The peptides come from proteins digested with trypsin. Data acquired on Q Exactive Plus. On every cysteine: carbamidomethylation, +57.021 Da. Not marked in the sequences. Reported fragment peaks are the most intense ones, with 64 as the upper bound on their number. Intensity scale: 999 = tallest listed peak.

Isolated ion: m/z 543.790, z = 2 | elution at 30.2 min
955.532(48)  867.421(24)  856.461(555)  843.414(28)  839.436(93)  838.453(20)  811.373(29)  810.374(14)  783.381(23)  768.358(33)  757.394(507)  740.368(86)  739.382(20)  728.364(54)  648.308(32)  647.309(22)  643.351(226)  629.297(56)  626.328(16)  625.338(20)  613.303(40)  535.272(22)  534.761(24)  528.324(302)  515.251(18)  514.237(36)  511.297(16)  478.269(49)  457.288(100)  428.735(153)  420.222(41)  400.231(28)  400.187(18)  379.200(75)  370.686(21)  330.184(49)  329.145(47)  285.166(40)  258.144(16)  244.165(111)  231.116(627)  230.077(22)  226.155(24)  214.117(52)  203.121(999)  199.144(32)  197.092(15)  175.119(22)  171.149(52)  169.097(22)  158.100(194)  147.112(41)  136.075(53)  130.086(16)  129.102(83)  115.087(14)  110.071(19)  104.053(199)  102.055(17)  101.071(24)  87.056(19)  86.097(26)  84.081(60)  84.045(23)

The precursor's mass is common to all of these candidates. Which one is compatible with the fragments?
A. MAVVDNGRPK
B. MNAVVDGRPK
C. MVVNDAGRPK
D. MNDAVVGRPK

Option C.

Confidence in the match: secure
Fragment ions: imm. K-NH3 at 84.081 | imm. N at 87.056 | imm. M at 104.053 | y1-H2O at 129.102 | y1-NH3 at 130.086 | y1 at 147.112 | int(VV-CO) at 171.149 | int(VV) at 199.144 | a2 at 203.121 | int(VN) at 214.117 | y2-H2O at 226.155 | int(ND) at 230.077 | b2 at 231.116 | y2 at 244.165 | int(AGR) at 285.166 | int(VND) at 329.145 | b3 at 330.184 | y7-NH3++ at 370.686 | y7++ at 379.200 | y8-NH3++ at 420.222 | y8++ at 428.735 | y4 at 457.288 | y9++ at 478.269 | y5-NH3 at 511.297 | y5 at 528.324 | precursor-NH3++ at 535.272 | y6-H2O at 625.338 | y6-NH3 at 626.328 | y6 at 643.351 | y7-H2O at 739.382 | y7-NH3 at 740.368 | y7 at 757.394 | y8-H2O at 838.453 | y8-NH3 at 839.436 | b8 at 843.414 | y8 at 856.461 | y9 at 955.532